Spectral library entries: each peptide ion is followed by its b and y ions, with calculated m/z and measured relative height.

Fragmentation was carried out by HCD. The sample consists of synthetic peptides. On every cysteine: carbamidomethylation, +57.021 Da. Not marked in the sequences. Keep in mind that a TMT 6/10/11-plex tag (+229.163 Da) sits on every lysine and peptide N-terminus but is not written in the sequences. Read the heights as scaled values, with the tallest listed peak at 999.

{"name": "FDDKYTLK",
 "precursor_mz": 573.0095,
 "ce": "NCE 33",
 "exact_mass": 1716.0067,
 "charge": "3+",
 "ms2": {"555.868": [999, "y5^2+"], "607.292": [470, "b3"], "613.381": [410, "y6^2+"], "492.266": [250, "b2"], "376.276": [200, "y1"], "671.376": [170, "b7^2+"], "614.834": [160, "b6^2+"], "670.895": [160, "y7^2+"], "564.310": [150, "b5^2+"], "482.779": [120, "b4^2+"], "590.407": [120, "y3"], "489.360": [110, "y2"], "753.471": [80, "y4"], "377.239": [70, "b1"]}}

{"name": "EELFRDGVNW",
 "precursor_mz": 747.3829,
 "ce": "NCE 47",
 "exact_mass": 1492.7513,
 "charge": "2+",
 "ms2": {"488.255": [999, "b2"], "601.339": [679, "b3"], "359.213": [440, "b1"], "748.408": [180, "b4"], "205.097": [130, "y1"], "510.272": [80, "b6^2+"], "1135.553": [70, "y9"], "319.140": [50, "y2"], "538.782": [50, "b7^2+"], "452.758": [40, "b5^2+"], "447.217": [30, "y7^2+"], "746.358": [30, "y6"], "893.426": [30, "y7"], "1006.510": [30, "y8"], "588.317": [20, "b8^2+"], "904.509": [10, "b5"]}}

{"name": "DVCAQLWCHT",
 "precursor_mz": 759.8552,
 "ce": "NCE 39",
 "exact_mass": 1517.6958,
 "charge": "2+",
 "ms2": {"803.392": [999, "b5"], "604.296": [519, "b3"], "675.333": [470, "b4"], "345.197": [460, "b1"], "257.124": [420, "y2"], "916.476": [350, "b6"], "444.266": [300, "b2"], "417.155": [120, "y3"], "1102.555": [40, "b7"], "1262.586": [10, "b8"]}}

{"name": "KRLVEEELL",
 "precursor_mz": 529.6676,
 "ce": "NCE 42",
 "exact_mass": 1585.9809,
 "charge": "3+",
 "ms2": {"607.387": [999, "b6^2+"], "671.908": [809, "b7^2+"], "542.866": [549, "b5^2+"], "132.102": [370, "y1"], "372.268": [120, "b2^2+"], "245.186": [90, "y2"], "478.344": [80, "b4^2+"], "428.810": [50, "b3^2+"], "294.218": [30, "b1^2+"], "587.428": [20, "b1"], "728.450": [20, "b8^2+"], "1213.767": [20, "b6"], "1084.724": [10, "b5"], "1342.809": [10, "b7"]}}

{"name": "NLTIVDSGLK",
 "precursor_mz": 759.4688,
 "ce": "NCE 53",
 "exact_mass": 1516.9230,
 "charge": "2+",
 "ms2": {"344.213": [999, "b1"], "457.297": [370, "b2"], "558.345": [320, "b3"], "376.276": [200, "y1"], "633.413": [70, "y4"], "489.360": [50, "y2"], "671.429": [40, "b4"], "546.381": [20, "y3"], "748.440": [20, "y5"], "770.497": [20, "b5"], "885.524": [20, "b6"]}}

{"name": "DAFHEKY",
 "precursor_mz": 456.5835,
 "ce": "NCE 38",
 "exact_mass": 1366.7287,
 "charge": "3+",
 "ms2": {"563.303": [999, "b3"], "416.234": [569, "b2"], "539.339": [410, "y2"], "668.382": [380, "y3"], "350.684": [230, "b4^2+"], "345.197": [180, "b1"], "403.224": [120, "y4^2+"], "415.206": [120, "b5^2+"], "700.362": [60, "b4"], "805.441": [40, "y4"], "829.404": [20, "b5"], "182.081": [10, "y1"], "476.758": [10, "y5^2+"], "512.277": [10, "y6^2+"]}}

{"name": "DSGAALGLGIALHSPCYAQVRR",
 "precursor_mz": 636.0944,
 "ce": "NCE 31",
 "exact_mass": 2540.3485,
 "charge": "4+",
 "ms2": {"814.428": [999, "y14^2+"], "729.375": [749, "y12^2+"], "801.430": [599, "b7"], "631.325": [579, "b5"], "899.481": [500, "y16^2+"], "637.315": [430, "y10^2+"], "693.857": [330, "y11^2+"], "971.536": [300, "b9"], "568.785": [210, "y9^2+"], "785.917": [190, "y13^2+"], "560.288": [170, "b4"], "744.409": [160, "b6"], "870.970": [160, "y15^2+"], "543.288": [100, "y14^3+"], "914.514": [90, "b8"], "486.586": [70, "y12^3+"], "525.269": [70, "y8^2+"], "599.990": [70, "y16^3+"], "524.281": [60, "y13^3+"], "580.982": [60, "y15^3+"], "175.119": [50, "y1"], "425.212": [50, "y10^3+"], "956.023": [50, "y17^2+"], "462.907": [30, "y11^3+"], "489.251": [30, "b3"], "637.684": [30, "y17^3+"], "1049.531": [30, "y8"], "1084.620": [30, "b10"], "1155.657": [30, "b11"], "703.404": [20, "b13^2+"], "746.920": [20, "b14^2+"], "789.753": [20, "b21^3+"], "875.461": [20, "b16^2+"], "1136.563": [20, "y9"], "1268.741": [20, "b12"], "629.384": [10, "y5"], "795.446": [10, "b15^2+"]}}